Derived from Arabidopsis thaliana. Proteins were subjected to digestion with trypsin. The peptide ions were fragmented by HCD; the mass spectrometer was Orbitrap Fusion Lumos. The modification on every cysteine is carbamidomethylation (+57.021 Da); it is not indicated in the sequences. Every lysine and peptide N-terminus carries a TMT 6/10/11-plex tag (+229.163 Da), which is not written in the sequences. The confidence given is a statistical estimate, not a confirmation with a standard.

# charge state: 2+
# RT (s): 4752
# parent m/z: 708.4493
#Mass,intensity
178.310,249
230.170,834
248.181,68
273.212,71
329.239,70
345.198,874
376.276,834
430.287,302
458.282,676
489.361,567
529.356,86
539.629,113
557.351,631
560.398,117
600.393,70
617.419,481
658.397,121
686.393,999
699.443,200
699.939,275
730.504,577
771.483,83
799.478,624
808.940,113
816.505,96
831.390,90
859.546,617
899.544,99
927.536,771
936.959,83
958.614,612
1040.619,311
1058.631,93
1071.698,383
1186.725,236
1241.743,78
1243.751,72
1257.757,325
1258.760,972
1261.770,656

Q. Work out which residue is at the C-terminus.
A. Residue: lysine (K).

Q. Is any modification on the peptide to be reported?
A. The answer is no.

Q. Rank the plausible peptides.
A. DIVELQLK (0.99)

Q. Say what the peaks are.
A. 230.17 (tag ion), 345.20 (b1), 376.28 (y1), 430.29 (a2), 458.28 (b2), 489.36 (y2), 529.36 (a3), 557.35 (b3), 600.39 (y3-NH3), 617.42 (y3), 658.40 (a4), 686.39 (b4), 699.44 (precursor-H2O²⁺), 699.94 (precursor-NH3²⁺), 730.50 (y4), 771.48 (a5), 799.48 (b5), 859.55 (y5), 899.54 (a6), 927.54 (b6), 958.61 (y6), 1040.62 (b7), 1071.70 (y7)

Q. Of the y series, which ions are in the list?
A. y1, y2, y3, y4, y5, y6 and y7.

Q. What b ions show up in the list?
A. b1, b2, b3, b4, b5, b6 and b7.

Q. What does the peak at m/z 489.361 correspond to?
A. Peak at m/z 489.361, assigned y2: the last 2 residues (LK), charge 1+.

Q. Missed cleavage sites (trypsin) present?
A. Zero missed sites.